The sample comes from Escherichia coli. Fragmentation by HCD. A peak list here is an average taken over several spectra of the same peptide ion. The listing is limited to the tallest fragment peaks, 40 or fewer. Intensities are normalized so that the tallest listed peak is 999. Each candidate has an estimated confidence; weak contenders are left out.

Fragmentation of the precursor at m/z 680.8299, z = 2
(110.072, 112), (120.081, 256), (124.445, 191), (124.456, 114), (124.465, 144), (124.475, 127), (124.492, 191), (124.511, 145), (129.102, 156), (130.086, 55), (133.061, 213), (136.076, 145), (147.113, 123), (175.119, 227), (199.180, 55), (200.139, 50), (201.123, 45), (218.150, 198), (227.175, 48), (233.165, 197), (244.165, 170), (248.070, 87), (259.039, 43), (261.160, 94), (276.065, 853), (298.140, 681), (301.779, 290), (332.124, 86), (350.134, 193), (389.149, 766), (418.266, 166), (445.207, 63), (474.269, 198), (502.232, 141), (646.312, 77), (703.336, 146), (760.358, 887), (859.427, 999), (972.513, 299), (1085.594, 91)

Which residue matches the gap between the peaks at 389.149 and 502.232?
The difference is 113.083, which corresponds to leucine or isoleucine (L/I), residue mass 113.084.

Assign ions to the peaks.
| m/z | ion |
|---|---|
| 175.119 | y1 |
| 474.269 | y4 |
| 646.312 | y6 |
| 703.336 | y7 |
| 760.358 | y8 |
| 859.427 | y9 |
| 972.513 | y10 |
| 1085.594 | y11 |
| 276.065 | b2 |
| 389.149 | b3 |
| 502.232 | b4 |
| 248.070 | a2 |
| 199.180 | int. LI-CO |
| 227.175 | int. LI |

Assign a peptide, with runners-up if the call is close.
DC(cam)LIVGGGDVAER (confidence 0.99)

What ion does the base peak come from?
m/z 859.427 represents y9, namely the last 9 residues (VGGGDVAER), charge 1+.

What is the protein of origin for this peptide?
Siroheme synthase (cysG, P0AEA8), residues 14 to 26.